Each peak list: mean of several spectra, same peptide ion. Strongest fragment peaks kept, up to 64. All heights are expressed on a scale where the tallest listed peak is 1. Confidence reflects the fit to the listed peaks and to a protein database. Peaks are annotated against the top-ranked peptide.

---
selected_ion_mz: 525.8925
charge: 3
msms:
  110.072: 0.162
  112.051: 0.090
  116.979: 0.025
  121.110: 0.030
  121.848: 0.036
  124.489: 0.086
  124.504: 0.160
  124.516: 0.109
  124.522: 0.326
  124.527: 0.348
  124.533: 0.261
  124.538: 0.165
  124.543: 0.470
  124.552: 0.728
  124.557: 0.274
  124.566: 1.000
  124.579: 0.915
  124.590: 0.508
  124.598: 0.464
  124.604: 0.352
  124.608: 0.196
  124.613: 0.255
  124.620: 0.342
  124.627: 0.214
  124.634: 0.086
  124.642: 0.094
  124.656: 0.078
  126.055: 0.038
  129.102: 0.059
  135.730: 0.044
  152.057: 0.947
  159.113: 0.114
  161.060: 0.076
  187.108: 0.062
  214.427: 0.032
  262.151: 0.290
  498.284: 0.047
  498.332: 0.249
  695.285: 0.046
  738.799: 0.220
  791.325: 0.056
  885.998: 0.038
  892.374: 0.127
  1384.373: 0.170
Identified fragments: H immonium 110.072, a2 159.113, b2 187.108, y2 262.151, y13 2+ 695.285, y14 2+ 738.799, y7 791.325, y8 892.374
Assignment: VSESGSHTDNNADSR
Match confidence: 0.90
Modified residues: none
Calculated mass: 1574.6557 Da
Matched intensity: 10%
Protein match: Protein TraG (traG, P33790)
Location: 698-712
Species: Escherichia coli
Stretches of unproven order: E3-H7, D9-D13, S14-R15

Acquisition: The sample is from Escherichia coli. Ion dissociation was performed by HCD.